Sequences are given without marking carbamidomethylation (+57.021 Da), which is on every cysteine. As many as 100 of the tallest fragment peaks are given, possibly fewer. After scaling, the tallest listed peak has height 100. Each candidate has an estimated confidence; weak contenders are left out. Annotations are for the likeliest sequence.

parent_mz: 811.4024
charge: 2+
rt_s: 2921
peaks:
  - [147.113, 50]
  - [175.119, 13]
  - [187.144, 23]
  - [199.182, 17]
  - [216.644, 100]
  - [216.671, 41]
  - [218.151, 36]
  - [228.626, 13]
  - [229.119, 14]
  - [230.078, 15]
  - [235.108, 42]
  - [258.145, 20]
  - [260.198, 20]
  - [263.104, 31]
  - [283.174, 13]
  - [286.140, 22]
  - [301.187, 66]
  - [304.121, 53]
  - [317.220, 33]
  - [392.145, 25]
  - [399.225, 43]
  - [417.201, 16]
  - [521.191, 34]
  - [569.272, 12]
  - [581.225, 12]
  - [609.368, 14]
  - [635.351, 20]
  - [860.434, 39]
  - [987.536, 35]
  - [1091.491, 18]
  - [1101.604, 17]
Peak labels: y1 = 147.113, a2 = 235.108, y8 = 860.434, y2 = 218.151, b4 = 521.191, y3 = 317.220, b2 = 263.104, b3 = 392.145, b9 = 1091.491, y10 = 1101.604, b7++ = 417.201
Best hit: DFEELKAEEVDVAK - high
Theoretical neutral mass: 1620.7883 Da; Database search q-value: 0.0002; From protein: Microtubule associated protein 1B (MAP1B, A0A3Q1MTY6); Residues: 836-849; Species: Bos taurus; Observed mass: 1620.790 Da
Probable second peptide in the scan: VEGIVHPTTAEIDLK, 2+, precursor 811.44. Ions: b2 = 229.119, y2 = 260.198, b3 = 286.140, b4 = 399.225, b6 = 635.351, y9 = 987.536

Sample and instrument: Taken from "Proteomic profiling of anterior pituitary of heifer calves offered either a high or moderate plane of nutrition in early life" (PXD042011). The sample is from Bos taurus. Frozen pituitary tissue was bead-homogenised and the protein extracted, then digested with the PreOmics iST kit. Label-free LC-MS/MS used an M-Class UPLC coupled to a Q Exactive HF-X in random order. Proteins were quantified with MaxQuant. Enzyme: trypsin. For these spectra the fragmentation method was HCD.